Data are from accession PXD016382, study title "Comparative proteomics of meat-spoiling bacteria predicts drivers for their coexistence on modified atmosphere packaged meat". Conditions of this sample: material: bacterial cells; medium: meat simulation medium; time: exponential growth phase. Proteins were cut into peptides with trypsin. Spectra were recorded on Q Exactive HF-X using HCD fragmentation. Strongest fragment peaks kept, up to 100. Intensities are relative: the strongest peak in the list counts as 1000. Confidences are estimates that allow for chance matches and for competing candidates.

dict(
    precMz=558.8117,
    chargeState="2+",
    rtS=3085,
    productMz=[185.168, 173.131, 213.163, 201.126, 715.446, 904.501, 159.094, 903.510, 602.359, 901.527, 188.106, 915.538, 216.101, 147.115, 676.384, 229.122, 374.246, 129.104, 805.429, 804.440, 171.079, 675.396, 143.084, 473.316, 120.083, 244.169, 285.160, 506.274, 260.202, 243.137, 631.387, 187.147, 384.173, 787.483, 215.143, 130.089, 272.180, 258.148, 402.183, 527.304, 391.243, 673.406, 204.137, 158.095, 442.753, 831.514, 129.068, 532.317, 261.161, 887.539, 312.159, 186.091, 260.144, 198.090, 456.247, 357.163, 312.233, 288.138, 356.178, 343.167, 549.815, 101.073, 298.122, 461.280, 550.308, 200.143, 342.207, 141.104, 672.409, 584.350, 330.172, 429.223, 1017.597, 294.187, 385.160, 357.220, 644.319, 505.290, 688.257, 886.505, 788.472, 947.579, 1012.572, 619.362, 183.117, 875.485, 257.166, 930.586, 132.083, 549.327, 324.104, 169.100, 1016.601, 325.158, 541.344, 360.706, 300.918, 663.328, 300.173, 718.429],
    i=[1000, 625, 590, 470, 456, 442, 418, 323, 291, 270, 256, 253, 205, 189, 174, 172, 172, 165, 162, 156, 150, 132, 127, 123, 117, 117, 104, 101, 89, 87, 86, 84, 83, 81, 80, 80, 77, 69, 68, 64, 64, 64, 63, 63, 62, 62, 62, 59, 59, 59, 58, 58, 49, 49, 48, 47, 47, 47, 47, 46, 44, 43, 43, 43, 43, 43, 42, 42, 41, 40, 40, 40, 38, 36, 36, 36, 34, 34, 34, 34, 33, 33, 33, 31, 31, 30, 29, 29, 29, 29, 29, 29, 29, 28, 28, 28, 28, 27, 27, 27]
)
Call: NTWIEVNLK (90%)
Mods: none
Monoisotopic mass: 1115.5975 Da
Precursor mass error: +10.1 ppm
Intensity explained: 30%
Backbone bonds with an ion: 7 of 8
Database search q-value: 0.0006
Precursor neutral mass: 1115.609 Da
Residues whose order the peaks leave open: N1-T2
Fragment annotation:
715.446	y6
159.094	W immonium
602.359	y5
901.527	y7
188.106	a2
216.101	b2
147.115	y1
374.246	y3
129.104	y1-H2O
473.316	y4
260.202	y2
384.173	b3-H2O
130.089	y1-NH3
402.183	b3
442.753	y7-NH3^2
198.090	b2-H2O
343.167	internal EVN
549.815	prec-H2O^2
342.207	internal IEV
584.350	y5-H2O
429.223	internal WIE
385.160	b3-NH3
357.220	y3-NH3
644.319	b5
325.158	internal EVN-H2O